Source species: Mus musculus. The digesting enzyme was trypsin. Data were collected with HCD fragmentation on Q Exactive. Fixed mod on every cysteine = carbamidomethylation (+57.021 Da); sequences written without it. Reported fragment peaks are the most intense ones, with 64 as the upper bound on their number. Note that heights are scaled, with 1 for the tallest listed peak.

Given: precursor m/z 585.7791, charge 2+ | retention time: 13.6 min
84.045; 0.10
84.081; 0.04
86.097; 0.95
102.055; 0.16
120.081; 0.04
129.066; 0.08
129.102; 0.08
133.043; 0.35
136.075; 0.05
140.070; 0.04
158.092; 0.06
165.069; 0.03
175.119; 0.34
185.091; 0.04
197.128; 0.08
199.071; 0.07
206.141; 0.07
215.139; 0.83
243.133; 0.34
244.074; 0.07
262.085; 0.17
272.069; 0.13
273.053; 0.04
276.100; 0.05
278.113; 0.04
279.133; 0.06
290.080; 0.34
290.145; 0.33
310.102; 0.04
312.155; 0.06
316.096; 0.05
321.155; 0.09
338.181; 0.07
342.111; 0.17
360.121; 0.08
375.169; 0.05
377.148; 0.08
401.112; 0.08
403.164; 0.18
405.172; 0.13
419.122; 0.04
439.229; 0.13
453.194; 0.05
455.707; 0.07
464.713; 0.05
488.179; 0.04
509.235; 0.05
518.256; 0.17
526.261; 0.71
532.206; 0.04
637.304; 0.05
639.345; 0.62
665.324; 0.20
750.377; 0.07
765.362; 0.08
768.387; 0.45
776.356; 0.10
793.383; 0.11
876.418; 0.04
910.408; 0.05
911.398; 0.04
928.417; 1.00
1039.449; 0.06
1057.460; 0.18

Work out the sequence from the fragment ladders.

With m/z 585.7791 and charge 2+, the precursor has a neutral mass of 1169.544 Da.

From the C-terminus, the y series, with water plus one proton (19.018) as its origin:
y1 175.119: +156.101 = R
y2 338.181: +163.062 = Y
y3 439.229: +101.048 = T
y4 526.261: +87.032 = S
y5 639.345: +113.084 = L/I
y6 768.387: +129.042 = E
y7 928.417: +160.030 = C(+57.02)
y8 1057.460: +129.043 = E
The gap from the last y ion to the whole peptide (MH+) is 113.09, which corresponds to L/I

b series read N-terminus first; origin at a proton (1.007):
b2 243.133: +242.126 = a gap that may be E + L/I, or K + N (this step gives no order)
b3 403.164: +160.031 = C(+57.02)
b4 532.206: +129.042 = E

Matched peptide: LECEISTYR. Calculated mass: 1169.539 Da. Caveat: nothing in these steps tells L from I.

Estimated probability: 0.90
Assigned peaks:
imm E-18	84.045
imm L/I	86.097
imm E	102.055
imm C(cam)	133.043
imm Y	136.075
y1-17	158.092
y1	175.119
a2	215.139
b2	243.133
internal-EC-28	262.085
internal-EC-18	272.069
internal-EC	290.080
y2-17	321.155
y2	338.181
a3	375.169
internal-ECE-18	401.112
b3	403.164
internal-ECE	419.122
y3	439.229
y7-18^2	455.707
y7^2	464.713
y4-17	509.235
y4	526.261
b4	532.206
y5	639.345
y6-18	750.377
y6	768.387
y7-18	910.408
y7-17	911.398
y7	928.417
y8-18	1039.449
y8	1057.460